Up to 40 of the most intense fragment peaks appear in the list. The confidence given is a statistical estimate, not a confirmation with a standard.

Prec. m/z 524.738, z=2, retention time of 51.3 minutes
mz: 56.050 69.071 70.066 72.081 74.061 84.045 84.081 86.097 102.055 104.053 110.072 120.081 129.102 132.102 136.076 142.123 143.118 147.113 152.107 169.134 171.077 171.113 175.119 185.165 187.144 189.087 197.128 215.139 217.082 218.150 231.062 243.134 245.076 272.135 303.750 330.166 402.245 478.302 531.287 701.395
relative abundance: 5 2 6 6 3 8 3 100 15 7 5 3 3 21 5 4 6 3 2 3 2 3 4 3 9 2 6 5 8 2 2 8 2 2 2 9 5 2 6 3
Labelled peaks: none made
Proposed sequence: no peptide assigned
Observed mass: 1047.461 Da

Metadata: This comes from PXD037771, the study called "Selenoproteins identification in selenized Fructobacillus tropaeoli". The sample was sourced from Fructobacillus tropaeoli. Experimental condition: strain: CRL 2034; material: cell-free extract; medium: MRSf; time: 24 h growth; extract: size-exclusion chromatography selenium peak fraction, trypsin digest. Proteins were proteolysed with trypsin. Mass spectrometer: Q Exactive HF. Fragmentation method: HCD.